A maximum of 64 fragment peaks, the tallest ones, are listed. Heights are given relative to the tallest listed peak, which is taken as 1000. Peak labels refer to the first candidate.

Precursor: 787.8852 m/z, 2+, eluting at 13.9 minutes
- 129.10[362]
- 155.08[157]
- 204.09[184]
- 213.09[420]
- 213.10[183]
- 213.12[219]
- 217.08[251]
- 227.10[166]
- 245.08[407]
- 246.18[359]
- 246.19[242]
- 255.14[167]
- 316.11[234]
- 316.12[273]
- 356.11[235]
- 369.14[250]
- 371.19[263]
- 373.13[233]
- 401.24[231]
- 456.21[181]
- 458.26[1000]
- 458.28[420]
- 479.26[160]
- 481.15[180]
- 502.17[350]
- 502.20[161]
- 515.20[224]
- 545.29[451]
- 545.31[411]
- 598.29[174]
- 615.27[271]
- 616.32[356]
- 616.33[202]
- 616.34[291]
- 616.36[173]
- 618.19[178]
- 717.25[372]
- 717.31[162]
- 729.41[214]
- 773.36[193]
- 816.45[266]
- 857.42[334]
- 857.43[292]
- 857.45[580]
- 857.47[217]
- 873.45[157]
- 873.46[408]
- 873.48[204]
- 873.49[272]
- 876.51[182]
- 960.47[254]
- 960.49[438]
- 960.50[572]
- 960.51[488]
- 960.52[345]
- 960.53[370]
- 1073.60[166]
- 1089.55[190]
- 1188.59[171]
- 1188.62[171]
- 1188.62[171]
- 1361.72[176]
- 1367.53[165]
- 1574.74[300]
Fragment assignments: 246.18 y2; 369.14 b4-H2O; 458.26 y4; 502.17 b5; 545.29 y5; 615.27 b6; 616.33 y6; 729.41 y7; 816.45 y8; 873.46 y9; 960.50 y10; 1073.60 y11; 1188.62 y12
Rank 1: ADAEDLSGSIASPDVK - 99%
Modified residues: none | Calculated monoisotopic mass: 1573.7471 Da | Bonds covered: 10 of 15 | Source protein: Protein YIPF4 (YIPF4, Q9BSR8) | Protein's organism: Homo sapiens | Order taken from the database: A1-E4, P13-D14, V15-K16

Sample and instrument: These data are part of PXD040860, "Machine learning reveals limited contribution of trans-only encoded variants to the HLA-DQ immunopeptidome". The material is from Homo sapiens. Conditions of this sample: run type: fraction series; strain: IHW09090; material: HLA-homozygous B lymphoblastoid cells; medium: RPMI with 15% fetal bovine serum and sodium pyruvate; extract: HLA-DQ-bound peptides (SPVL3 antibody affinity eluate); fraction: RP-HPLC fraction 18. The peptides under study were measured in the absence of a protease digestion step. Acquired on TripleTOF 5600.